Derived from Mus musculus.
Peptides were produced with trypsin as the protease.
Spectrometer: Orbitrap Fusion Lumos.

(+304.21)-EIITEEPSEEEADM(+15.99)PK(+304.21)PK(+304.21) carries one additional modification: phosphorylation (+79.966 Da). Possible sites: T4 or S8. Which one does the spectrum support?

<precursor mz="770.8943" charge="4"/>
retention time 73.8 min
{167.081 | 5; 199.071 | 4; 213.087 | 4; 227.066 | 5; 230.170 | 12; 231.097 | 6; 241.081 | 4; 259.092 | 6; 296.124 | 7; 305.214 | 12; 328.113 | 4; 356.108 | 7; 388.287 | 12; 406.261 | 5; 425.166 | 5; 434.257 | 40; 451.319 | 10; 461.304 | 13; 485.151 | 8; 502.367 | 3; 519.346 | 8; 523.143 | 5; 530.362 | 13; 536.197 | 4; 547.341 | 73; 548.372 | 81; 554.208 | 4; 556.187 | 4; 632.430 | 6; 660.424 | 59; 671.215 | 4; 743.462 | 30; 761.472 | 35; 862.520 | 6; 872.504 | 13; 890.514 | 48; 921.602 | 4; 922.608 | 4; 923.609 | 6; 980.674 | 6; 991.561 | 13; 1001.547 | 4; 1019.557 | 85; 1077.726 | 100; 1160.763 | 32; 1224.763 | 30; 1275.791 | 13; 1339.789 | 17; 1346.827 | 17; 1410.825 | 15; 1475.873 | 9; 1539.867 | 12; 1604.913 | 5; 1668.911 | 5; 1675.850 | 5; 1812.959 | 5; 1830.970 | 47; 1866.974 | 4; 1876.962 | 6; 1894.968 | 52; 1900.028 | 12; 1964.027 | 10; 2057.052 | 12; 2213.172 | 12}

ion(s): b4+ at 761.472, b5+ at 890.514 and b6+ at 1019.557 | fits: S8 | does not fit: T4. The modification is assigned to S8: (+304.21)-EIITEEPS(+79.97)EEEADM(+15.99)PK(+304.21)PK(+304.21).

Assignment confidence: very high
Peak annotations: 213.09 is internal-TE-H2O, 231.10 is internal-TE, 241.08 is internal-EE-H2O, 259.09 is internal-EE, 305.21 is cleaved tag, 406.26 is a1+, 434.26 is b1+, 451.32 is y1+, 519.35 is a2+, 523.14 is internal-EEPS(+79.97), 530.36 is y2-H2O+, 547.34 is b2+, 548.37 is y2+, 632.43 is a3+, 660.42 is b3+, 743.46 is b4-H2O+, 761.47 is b4+, 862.52 is a5+, 872.50 is b5-H2O+, 890.51 is b5+, 980.67 is y3+, 991.56 is a6+, 1001.55 is b6-H2O+, 1019.56 is b6+, 1077.73 is y4+, 1160.76 is y5-CH4SO+, 1224.76 is y5+, 1275.79 is y6-CH4SO+, 1339.79 is y6+, 1346.83 is y7-CH4SO+, 1410.83 is y7+, 1475.87 is y8-CH4SO+, 1539.87 is y8+, 1604.91 is y9-CH4SO+, 1668.91 is y9+, 1866.97 is y11-H3PO4+, 1964.03 is y12-H3PO4+